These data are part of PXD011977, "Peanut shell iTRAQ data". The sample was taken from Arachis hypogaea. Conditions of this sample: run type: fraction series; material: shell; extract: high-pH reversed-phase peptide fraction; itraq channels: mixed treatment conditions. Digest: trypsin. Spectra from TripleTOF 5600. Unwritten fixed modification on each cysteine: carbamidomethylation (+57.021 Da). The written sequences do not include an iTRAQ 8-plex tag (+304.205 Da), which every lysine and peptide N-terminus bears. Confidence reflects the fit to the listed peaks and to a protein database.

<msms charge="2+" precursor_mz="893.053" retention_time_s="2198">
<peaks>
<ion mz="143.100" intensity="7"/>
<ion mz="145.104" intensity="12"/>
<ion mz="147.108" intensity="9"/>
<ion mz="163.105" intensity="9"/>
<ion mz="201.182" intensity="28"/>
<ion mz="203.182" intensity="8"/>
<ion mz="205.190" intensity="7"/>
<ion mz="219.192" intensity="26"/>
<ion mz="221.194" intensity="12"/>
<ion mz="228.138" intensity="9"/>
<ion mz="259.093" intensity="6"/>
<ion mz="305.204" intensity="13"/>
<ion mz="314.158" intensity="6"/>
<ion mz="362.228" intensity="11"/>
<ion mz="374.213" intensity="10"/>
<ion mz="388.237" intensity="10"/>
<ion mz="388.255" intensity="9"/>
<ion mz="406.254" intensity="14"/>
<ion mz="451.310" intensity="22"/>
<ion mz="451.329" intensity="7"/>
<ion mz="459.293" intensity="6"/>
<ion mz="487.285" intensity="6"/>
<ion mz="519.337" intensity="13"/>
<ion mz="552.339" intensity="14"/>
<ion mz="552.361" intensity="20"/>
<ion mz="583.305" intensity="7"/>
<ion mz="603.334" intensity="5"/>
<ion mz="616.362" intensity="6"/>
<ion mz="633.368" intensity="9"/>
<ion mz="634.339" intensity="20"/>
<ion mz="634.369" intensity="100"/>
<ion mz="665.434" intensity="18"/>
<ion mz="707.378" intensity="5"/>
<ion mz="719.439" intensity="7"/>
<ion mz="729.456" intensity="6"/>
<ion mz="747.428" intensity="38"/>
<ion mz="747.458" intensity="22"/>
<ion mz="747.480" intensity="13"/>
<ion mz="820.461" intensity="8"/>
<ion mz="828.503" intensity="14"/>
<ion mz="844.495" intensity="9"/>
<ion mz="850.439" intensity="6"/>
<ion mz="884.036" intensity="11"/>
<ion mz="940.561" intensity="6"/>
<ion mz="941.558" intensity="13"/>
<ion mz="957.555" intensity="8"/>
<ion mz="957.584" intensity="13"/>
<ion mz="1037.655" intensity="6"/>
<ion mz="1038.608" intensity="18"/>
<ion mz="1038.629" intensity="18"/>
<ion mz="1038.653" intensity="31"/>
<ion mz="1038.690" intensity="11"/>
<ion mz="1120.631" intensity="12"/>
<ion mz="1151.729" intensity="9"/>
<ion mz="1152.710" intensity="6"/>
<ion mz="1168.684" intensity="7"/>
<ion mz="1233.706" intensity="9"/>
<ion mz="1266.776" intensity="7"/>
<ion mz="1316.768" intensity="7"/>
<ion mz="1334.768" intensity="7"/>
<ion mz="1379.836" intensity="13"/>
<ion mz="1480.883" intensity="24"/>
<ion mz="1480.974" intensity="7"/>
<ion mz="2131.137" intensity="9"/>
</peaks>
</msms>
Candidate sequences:
#1 TLDIPIYITK	very high, 99%
Modified residues: only the fixed ones
Intensity explained: 44%
Cleavages seen: 9 of 9
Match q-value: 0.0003
Measured neutral mass: 1784.091 Da
What each peak is: y1 451.310; y2 552.361; y3 665.434; y4 828.503; y6 1038.653; y7 1151.729; y8 1266.776; y9 1379.836; b1 406.254; b2 519.337; b3 634.369; b4 747.458; b5 844.495; b6 957.584; b7 1120.631; b8 1233.706; b9 1334.768; b3-H2O 616.362; b4-H2O 729.456; b9-H2O 1316.768; precursor-H2O²⁺ 884.036; IPIY internal 487.285